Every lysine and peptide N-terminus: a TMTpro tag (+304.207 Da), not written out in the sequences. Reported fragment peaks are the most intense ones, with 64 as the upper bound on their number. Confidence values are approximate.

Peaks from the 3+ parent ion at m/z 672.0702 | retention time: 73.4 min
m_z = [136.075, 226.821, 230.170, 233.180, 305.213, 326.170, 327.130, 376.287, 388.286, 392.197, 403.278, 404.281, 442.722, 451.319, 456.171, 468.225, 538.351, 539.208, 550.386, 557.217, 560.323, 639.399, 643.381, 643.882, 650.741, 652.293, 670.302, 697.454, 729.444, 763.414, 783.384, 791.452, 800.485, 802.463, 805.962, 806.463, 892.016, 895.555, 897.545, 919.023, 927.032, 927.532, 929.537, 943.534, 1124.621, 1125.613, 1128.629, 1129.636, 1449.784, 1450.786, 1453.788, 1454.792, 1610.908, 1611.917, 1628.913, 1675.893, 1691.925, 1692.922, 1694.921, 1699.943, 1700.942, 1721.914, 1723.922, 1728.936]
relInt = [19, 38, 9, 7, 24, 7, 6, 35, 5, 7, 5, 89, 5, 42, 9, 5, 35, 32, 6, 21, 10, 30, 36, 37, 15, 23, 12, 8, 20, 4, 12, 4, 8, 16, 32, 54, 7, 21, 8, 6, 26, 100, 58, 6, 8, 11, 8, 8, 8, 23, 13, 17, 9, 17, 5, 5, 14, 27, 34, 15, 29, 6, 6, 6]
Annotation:
- 136.075: Y immonium
- 305.213: whole tag
- 326.170: internal-PLD
- 376.287: a1
- 404.281: b1
- 451.319: y1
- 550.386: y2
- 560.323: b7(2+)
- 643.381: y8(2+)
- 643.882: y8(2+) isotope
- 697.454: y3
- 729.444: b4
- 800.485: b5
- 805.962: y11(2+)
- 806.463: y11(2+) isotope
- 895.555: y5
- 1610.908: y11
- 1611.917: y11 isotope
Best candidate: VPLDAYRPTFVK (strong); alternatively VPIDAYRPTFVK (very weak)
The I/L forms fit the peaks equally well.
Precursor error: -1.0 ppm
Bonds covered: 7 of 11
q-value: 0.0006
From protein: histidine kinase (Bd2843, Q6MJD6)
Location: 103-114
Observed mass: 2013.189 Da
Residues whose order the peaks leave open: P2-D4, Y6-R7, P8-T9

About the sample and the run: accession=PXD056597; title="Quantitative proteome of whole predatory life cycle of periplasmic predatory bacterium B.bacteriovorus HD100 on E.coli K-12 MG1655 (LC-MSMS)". Species sampled: Bdellovibrio bacteriovorus HD100. Recorded for this sample: strain: HD100 and K-12 MG1655; material: cell pellet; genotype: wild type; medium: Ca/HEPES buffer. The proteins were cleaved with trypsin. Spectra were acquired on Orbitrap Fusion Lumos.